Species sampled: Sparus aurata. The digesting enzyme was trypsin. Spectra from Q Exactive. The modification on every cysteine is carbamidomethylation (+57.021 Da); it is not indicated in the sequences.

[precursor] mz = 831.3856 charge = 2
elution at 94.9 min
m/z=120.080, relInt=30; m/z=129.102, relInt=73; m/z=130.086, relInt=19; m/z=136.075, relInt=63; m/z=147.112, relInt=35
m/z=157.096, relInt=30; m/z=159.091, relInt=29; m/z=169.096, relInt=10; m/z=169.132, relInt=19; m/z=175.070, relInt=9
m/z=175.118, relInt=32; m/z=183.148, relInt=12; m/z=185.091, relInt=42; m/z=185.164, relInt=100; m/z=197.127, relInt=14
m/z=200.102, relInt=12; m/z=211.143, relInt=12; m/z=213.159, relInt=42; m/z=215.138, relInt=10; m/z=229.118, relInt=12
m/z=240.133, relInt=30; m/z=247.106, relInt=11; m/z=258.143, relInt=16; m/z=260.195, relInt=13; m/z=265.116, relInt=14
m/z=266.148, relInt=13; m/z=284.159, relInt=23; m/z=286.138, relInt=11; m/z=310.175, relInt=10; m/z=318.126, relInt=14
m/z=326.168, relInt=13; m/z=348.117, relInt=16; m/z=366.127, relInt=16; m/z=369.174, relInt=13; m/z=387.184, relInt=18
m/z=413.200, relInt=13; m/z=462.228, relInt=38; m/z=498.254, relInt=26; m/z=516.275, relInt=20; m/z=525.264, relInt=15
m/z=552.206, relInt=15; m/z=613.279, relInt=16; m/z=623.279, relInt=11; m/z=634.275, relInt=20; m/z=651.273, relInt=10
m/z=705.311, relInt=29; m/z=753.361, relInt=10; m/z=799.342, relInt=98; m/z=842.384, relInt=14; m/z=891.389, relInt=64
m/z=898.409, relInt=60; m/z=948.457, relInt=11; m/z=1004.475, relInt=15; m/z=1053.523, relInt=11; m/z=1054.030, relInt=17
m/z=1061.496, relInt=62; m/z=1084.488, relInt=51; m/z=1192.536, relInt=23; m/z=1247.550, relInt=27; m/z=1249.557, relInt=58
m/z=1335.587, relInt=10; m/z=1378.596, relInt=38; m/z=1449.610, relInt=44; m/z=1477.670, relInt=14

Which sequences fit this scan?
SPVEGMGIWAGDSAER, probability 99%

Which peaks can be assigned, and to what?
175.118 -> y1, 462.228 -> y4, 634.275 -> y6, 705.311 -> y7, 891.389 -> y8, 1004.475 -> y9, 1061.496 -> y10, 1192.536 -> y11, 1249.557 -> y12, 1378.596 -> y13, 1477.670 -> y14, 185.091 -> b2, 284.159 -> b3, 413.200 -> b4, 266.148 -> b3-H2O, 753.361 -> b8-H2O, 157.096 -> a2, 286.138 -> internal VEG, 326.168 -> internal PVE, 159.091 -> imm W

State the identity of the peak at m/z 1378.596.
m/z: 1378.596 | Ion: y13 | Description: the last 13 residues (EGMGIWAGDSAER), charge 1+

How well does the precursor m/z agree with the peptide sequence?
Taking 831.3830 as the calculated m/z, the error equals +3.1 ppm.

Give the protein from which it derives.
Lysine-specific demethylase (KDM3B, A0A671VC46), residues 312 to 327.